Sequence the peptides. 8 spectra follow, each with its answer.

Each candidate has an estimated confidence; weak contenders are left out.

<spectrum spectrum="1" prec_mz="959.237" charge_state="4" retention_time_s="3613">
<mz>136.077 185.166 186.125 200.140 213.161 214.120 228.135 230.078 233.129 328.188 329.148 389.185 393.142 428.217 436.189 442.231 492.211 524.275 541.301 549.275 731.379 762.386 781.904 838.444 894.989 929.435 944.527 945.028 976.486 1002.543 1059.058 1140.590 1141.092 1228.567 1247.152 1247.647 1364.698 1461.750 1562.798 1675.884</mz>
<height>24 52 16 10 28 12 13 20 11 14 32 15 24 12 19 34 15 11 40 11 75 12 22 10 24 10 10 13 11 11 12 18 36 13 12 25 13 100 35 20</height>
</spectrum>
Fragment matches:
- y3 +C(cam)EK, 436.189
- y4 +L, 549.275
- y6 +NV, 762.386
- y8 +VD, 976.486
- y11 +PYK, 1364.698
- y12 +P, 1461.750
- y12^2+, 731.379
- y13 +T, 1562.798
- y13^2+, 781.904
- y14 +I, 1675.884
- y14^2+, 838.444
- y15^2+ +I, 894.989
- y16^2+ +V, 944.527
- y18^2+ +ND, 1059.058
- y19^2+ +Y, 1140.590
- y21^2+ +NV, 1247.152
- b2 +VI, 213.161
- b3 +D, 328.188
- b4 +N, 442.231
- b5 +V, 541.301
- b8 +SWD, 929.435
- b11 +GQN, 1228.567
- b5-NH3, 524.275
- a2, 185.166
- internal-NV-CO, 186.125
- internal-NI-CO, 200.140
- internal-NV, 214.120
- internal-NI, 228.135
- internal-DN, 230.078
- internal-DNV, 329.148
- internal-YND, 393.142
- internal-VDNV, 428.217
- internal-VYND, 492.211
- Y immonium, 136.077
- y16^2+ M+1, 945.028
- y19^2+ M+1, 1141.092
- y21^2+ M+1, 1247.647
Peptide: VIDNVSWDGQNINVYNDVIITPPYKVDNVLC(cam)EK
How sure: 90%
Other possibilities: none found
PTMs: carbamidomethylation on C31 | Elemental formula: C171H265N43O55S | Calculated mass: 3832.8982 Da | From protein: Protein LSM12 homolog A-like (LOC113491639, A0A7E5V8A1) | Species: Trichoplusia ni | Residues the ladder does not order: V1-I2, S6-D8, G9-N11, N13-V14, N16-D17, P23-K25, V26-D27, N28-V29, C31-K33

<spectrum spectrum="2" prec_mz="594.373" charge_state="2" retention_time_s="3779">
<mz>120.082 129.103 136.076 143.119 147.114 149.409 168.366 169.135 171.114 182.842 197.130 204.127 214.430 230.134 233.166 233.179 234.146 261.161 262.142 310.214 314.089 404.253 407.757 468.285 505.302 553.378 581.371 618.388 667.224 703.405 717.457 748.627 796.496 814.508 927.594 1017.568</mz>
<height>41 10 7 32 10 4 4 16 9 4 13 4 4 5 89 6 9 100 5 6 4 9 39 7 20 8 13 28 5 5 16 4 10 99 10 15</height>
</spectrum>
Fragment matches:
- y1 +K, 147.114
- y2 +S, 234.146
- y4 +GL, 404.253
- y5 +T, 505.302
- y6 +L, 618.388
- y7 +V, 717.457
- y8 +P, 814.508
- y8^2+, 407.757
- y9 +I, 927.594
- b2 +FL, 261.161
- y1-H2O, 129.103
- y8-H2O, 796.496
- a2, 233.166
- internal-GL-CO, 143.119
- internal-PV-CO, 169.135
- internal-GL, 171.114
- internal-PV, 197.130
- internal-IPV, 310.214
- internal-PVLTG, 468.285
- internal-PVLTGL, 581.371
- F immonium, 120.082
Peptide: FLIPVLTGLSK
How sure: 99%
Other possibilities: none found
PTMs: none | Elemental formula: C58H98N12O14 | Calculated mass: 1186.7325 Da | Residues the ladder does not order: F1-L2, G8-L9

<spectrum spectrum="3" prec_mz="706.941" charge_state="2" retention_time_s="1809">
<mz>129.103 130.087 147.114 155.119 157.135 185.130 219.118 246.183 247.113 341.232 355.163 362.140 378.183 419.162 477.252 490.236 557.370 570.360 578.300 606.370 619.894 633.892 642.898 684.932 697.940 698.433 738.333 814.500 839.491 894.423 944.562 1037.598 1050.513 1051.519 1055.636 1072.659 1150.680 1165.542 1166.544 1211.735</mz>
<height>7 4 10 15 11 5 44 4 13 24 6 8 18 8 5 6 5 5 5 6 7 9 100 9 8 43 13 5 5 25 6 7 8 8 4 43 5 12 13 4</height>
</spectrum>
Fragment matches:
- y1 +K, 147.114
- y2 +V, 246.183
- y5 +PTI, 557.370
- y9, 1072.659
- b2 +AI, 185.130
- b3 +R, 341.232
- b11^2+, 633.892
- y1-H2O, 129.103
- y1-NH3, 130.087
- y9-NH3, 1055.636
- y10-NH3, 1211.735
- y10-NH3^2+, 606.370
- b7-NH3, 839.491
- b9-NH3, 1037.598
- b10-NH3, 1150.680
- a2, 157.135
- precursor-H2O^2+, 697.940
- precursor-NH3^2+, 698.433
Peptide: AIRPVYRPTIVK
How sure: 90%
Other possibilities: none found
PTMs: none | Elemental formula: C66H113N19O15 | Calculated mass: 1411.8664 Da | From protein: 60S ribosomal protein L32 (LOC113505587, A0A7E5WVI9) | Species: Trichoplusia ni | Residues the ladder does not order: A1-I2, P4-R7, P8-I10

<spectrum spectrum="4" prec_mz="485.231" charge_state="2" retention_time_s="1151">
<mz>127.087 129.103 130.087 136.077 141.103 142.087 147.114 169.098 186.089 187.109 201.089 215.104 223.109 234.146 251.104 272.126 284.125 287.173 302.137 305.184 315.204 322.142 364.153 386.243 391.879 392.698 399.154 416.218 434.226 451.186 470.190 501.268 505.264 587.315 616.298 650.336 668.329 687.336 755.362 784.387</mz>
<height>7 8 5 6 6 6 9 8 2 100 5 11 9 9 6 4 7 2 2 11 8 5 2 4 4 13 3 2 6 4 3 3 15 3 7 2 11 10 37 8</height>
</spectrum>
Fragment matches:
- y1 +K, 147.114
- y2 +S, 234.146
- y3 +A, 305.184
- y4 +E, 434.226
- y5 +A, 505.264
- y6 +Y, 668.329
- y7 +S, 755.362
- b2 +DV, 215.104
- b3 +S, 302.137
- y1-H2O, 129.103
- y1-NH3, 130.087
- y3-H2O, 287.173
- y4-H2O, 416.218
- b3-H2O, 284.125
- a2, 187.109
- internal-AE, 201.089
- internal-SY-CO, 223.109
- internal-SY, 251.104
- internal-AEA, 272.126
- internal-SYA, 322.142
- internal-YAE, 364.153
- internal-SYAE, 451.186
- Y immonium, 136.077
Peptide: DVSYAEASK
How sure: 99%
Other possibilities: none found
PTMs: none | Elemental formula: C41H64N10O17 | Calculated mass: 968.4451 Da | Residues the ladder does not order: D1-V2

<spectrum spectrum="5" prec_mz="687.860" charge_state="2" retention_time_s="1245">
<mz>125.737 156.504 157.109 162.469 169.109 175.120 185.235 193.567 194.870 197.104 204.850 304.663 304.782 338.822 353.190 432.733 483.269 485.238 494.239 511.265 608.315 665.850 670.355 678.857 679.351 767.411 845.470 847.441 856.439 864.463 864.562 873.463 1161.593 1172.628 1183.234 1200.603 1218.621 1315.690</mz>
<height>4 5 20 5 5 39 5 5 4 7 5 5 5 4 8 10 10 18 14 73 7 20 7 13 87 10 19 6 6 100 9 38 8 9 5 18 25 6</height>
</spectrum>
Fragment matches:
- y1 +R, 175.120
- y6, 670.355
- y7 +P, 767.411
- y8 +P, 864.463
- y8^2+, 432.733
- y11 +PAE, 1161.593
- y12 +G, 1218.621
- b5, 511.265
- b6 +P, 608.315
- b6^2+, 304.663
- b7^2+ +P, 353.190
- b9 +PA, 873.463
- b12 +PTE, 1200.603
- y1-H2O, 157.109
- y4-NH3, 485.238
- y8-NH3, 847.441
- b2-NH3, 197.104
- b5-NH3, 494.239
- b9-NH3, 856.439
- a5, 483.269
- a9, 845.470
- precursor-H2O^2+, 678.857
- precursor-NH3^2+, 679.351
Peptide: RGPAEPPPAPTER
How sure: 99%
Other possibilities: none found
PTMs: none | Elemental formula: C59H95N19O19 | Calculated mass: 1373.7052 Da | From protein: Eukaryotic translation initiation factor 3 subunit A (LOC113502878, A0A7E5WI27) | Species: Trichoplusia ni | Residues the ladder does not order: P3-E5, P8-A9, P10-E12

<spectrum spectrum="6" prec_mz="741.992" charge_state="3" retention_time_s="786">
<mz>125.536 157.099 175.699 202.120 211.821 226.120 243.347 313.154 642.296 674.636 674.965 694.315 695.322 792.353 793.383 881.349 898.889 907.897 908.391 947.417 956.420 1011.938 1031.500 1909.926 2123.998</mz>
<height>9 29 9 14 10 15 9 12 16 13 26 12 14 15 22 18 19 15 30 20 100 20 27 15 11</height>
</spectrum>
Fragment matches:
- y7, 694.315
- y8 +V, 793.383
- y10 +HT, 1031.500
- y12^2+ +HD, 642.296
- y15^2+ +GQD, 792.353
- y18^2+ +SGS, 907.897
- y19^2+ +P, 956.420
- b3 +SPQ, 313.154
- y18-H2O^2+, 898.889
- y19-H2O^2+, 947.417
- y20-NH3^2+, 1011.938
- a2, 157.099
- internal-PQ, 226.120
- y18^2+ M+1, 908.391
Peptide: SPQPSGSGQDHDHTVSSSNSGR
How sure: 90%
Other possibilities: none found
PTMs: none | Elemental formula: C86H134N32O38 | Calculated mass: 2222.9537 Da | From protein: Ankyrin repeat domain-containing protein 11 isoform X1 (LOC113494010, A0A7E5VHW3) | Species: Trichoplusia ni | Residues the ladder does not order: S1-Q3, S5-S7, G8-D10, H11-D12, H13-T14, S16-R22

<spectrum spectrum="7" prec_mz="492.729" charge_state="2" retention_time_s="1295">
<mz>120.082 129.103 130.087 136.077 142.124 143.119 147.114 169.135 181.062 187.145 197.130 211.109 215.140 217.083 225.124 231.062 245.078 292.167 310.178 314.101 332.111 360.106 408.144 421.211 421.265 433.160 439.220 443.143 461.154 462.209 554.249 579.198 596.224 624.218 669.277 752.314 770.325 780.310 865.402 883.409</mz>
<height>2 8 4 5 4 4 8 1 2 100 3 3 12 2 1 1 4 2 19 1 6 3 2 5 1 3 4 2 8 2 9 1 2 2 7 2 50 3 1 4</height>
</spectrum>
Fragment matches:
- y1 +K, 147.114
- y2 +Y, 310.178
- y3 +E, 439.220
- y4 +D, 554.249
- y5 +D, 669.277
- y6 +T, 770.325
- y7 +L, 883.409
- b2 +TL, 215.140
- y1-H2O, 129.103
- y1-NH3, 130.087
- y2-H2O, 292.167
- y3-H2O, 421.211
- y6-H2O, 752.314
- y7-H2O, 865.402
- b2-H2O, 197.130
- a2, 187.145
- internal-TD, 217.083
- internal-DD, 231.062
- internal-DE, 245.078
- internal-TDD-H2O, 314.101
- internal-TDD, 332.111
- internal-DDE, 360.106
- internal-DEY, 408.144
- internal-TDDE, 461.154
- Y immonium, 136.077
Peptide: TLTDDEYK
How sure: 99%
Other possibilities: none found
PTMs: none | Elemental formula: C42H65N9O18 | Calculated mass: 983.4448 Da | From protein: 28S ribosomal protein S35, mitochondrial (LOC113508990, A0A7E5X5V2) | Species: Trichoplusia ni | Residues the ladder does not order: none

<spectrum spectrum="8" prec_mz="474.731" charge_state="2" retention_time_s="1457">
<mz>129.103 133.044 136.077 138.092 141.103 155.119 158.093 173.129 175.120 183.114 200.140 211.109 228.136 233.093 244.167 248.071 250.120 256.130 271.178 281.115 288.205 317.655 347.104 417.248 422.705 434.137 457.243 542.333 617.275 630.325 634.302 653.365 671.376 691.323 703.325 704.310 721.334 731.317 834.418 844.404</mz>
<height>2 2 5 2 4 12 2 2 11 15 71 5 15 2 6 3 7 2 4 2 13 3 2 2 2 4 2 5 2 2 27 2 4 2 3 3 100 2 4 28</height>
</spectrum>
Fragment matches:
- y1 +R, 175.120
- y2 +L, 288.205
- y3 +E, 417.248
- y5 +C(cam)G, 634.302
- y5^2+, 317.655
- y6 +S, 721.334
- y7 +L, 834.418
- b2 +NL, 228.136
- y1-NH3, 158.093
- y2-NH3, 271.178
- y4-NH3, 457.243
- y5-NH3, 617.275
- y6-H2O, 703.325
- y6-NH3, 704.310
- b2-NH3, 211.109
- a2, 200.140
- internal-SC(cam), 248.071
- internal-C(cam)GE, 347.104
- internal-SC(cam)GE, 434.137
- C(cam) immonium, 133.044
Peptide: NLSC(cam)GELR
How sure: 99%
Other possibilities: none found
PTMs: carbamidomethylation on C4 | Elemental formula: C37H65N13O14S | Calculated mass: 947.4495 Da | From protein: Metastasis-associated protein MTA3 (LOC113504993, A0A7E5WRR6) | Species: Trichoplusia ni | Residues the ladder does not order: C4-G5

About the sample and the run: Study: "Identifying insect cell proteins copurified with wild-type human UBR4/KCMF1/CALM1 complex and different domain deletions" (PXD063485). Origin (species): Trichoplusia ni. The sample: strain: High Five cells; material: purified recombinant human UBR4/KCMF1/CALM1 complex with copurified insect proteins; extract: HisTrap affinity and size-exclusion purification. The protease used was trypsin. The instrument was Orbitrap Exploris 480, and the fragmentation method was HCD.